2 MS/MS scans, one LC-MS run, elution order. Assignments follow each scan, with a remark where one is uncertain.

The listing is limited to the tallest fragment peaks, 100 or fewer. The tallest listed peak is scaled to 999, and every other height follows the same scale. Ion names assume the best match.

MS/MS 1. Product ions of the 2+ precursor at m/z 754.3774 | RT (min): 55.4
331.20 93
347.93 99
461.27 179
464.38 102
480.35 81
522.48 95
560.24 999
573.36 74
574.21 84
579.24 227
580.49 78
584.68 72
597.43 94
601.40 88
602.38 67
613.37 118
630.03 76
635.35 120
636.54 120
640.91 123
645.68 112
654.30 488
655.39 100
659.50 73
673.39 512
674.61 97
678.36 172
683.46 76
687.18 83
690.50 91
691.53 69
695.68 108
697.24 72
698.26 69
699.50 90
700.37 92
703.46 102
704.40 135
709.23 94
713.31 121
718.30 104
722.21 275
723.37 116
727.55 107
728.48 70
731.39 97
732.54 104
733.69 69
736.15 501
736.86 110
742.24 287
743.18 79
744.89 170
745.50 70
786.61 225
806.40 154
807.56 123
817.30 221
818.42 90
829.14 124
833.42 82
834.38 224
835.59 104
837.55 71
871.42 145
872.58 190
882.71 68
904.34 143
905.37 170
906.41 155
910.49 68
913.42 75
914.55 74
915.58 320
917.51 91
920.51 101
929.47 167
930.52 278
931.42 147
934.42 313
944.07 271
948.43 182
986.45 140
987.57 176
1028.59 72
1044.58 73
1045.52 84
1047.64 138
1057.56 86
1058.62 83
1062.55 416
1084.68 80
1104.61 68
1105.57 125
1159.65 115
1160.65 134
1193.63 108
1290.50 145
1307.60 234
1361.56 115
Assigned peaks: y3 at 331.20, y5 at 560.24, y6 at 673.39, y7 at 786.61, y8 at 915.58, y9 at 1062.55, y10 at 1193.63, y10²⁺ at 597.43, y11 at 1307.60, y11²⁺ at 654.30, b6 at 722.21, b8 at 948.43, b12 at 1361.56, b7-H2O at 817.30, b8-H2O at 930.52, b9-NH3 or y9-NH3 at 1045.52, precursor-H2O²⁺ at 745.50, b6+i at 723.37, b7-H2O+i at 818.42
Candidate: TVNMM[Oxidation]ELINN[Deamidated]IAK (confidence 60%) / TVNMM[Oxidation]ELIN[Deamidated]NIAK (confidence 35%) / TVNM[Oxidation]MELINN[Deamidated]IAK (confidence 5%)

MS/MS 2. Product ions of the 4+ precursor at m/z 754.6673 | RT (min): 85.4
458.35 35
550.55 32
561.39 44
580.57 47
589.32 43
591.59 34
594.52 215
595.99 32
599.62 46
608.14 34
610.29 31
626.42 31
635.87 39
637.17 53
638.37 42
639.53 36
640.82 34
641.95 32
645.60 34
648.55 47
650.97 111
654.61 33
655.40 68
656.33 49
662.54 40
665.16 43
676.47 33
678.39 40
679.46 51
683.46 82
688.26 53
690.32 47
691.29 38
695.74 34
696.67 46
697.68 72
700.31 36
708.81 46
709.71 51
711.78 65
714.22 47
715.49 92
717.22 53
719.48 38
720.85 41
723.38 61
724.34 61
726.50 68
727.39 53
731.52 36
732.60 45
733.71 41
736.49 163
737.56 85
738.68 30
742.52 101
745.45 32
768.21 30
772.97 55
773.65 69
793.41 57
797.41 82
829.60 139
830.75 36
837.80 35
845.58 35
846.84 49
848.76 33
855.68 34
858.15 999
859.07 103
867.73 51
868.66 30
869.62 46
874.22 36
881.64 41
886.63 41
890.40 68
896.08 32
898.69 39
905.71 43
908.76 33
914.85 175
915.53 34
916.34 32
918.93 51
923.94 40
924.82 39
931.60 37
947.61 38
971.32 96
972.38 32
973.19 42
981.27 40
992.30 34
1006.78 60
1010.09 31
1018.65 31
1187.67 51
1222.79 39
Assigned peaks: y4 at 458.35, y12²⁺ at 715.49, y14²⁺ at 829.60, b7 at 890.40, b10²⁺ or y10²⁺ at 594.52, b11²⁺ or y11²⁺ at 650.97, y15²⁺ or b15²⁺ at 858.15, b16²⁺ or y16²⁺ at 914.85, y17²⁺ or y8 at 971.32
Candidate: YKELQDIIAILGLDELSEEDRLLVAR as its M+1 isotope (confidence 99%)
Matched intensity: 31%

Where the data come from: Sample details: organism: groundwater microbial community; material: filtered groundwater biomass; setting: high-CO2 cold-water geyser groundwater; extract: SDS protein extract, in-gel tryptic digest. Digestion enzyme: trypsin. Instrument: LTQ Orbitrap Elite (fragmentation by CID). The fragment scans are low resolution (about ±0.5 m/z).